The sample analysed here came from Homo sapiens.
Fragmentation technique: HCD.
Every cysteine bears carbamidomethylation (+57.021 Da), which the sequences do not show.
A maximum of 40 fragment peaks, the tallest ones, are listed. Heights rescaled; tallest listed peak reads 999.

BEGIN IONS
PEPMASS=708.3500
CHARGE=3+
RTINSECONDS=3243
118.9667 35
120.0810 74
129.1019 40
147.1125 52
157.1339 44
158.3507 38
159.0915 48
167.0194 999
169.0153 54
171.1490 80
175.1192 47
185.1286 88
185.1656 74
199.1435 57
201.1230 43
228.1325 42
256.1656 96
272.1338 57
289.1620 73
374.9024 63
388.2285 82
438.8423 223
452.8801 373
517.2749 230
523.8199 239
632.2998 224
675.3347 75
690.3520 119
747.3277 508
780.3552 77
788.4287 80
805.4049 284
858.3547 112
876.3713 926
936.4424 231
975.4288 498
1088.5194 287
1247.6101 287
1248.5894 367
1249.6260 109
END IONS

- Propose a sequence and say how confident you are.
  IAALSAYDMVLVEDDEVNR [secure, 99%]

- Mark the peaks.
  157.1339 (a2), 175.1192 (y1), 185.1286 (b2), 201.1230 (internal-LS), 256.1656 (b3), 272.1338 (y2-NH3), 289.1620 (y2), 388.2285 (y3), 517.2749 (y4), 632.2998 (y5), 747.3277 (y6), 805.4049 (b8), 858.3547 (y7-H2O), 876.3713 (y7), 936.4424 (b9), 975.4288 (y8), 1088.5194 (y9)

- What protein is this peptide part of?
  Guanine nucleotide-binding protein G(t) subunit alpha-1 (GNAT1, P11488), residues 220 to 238.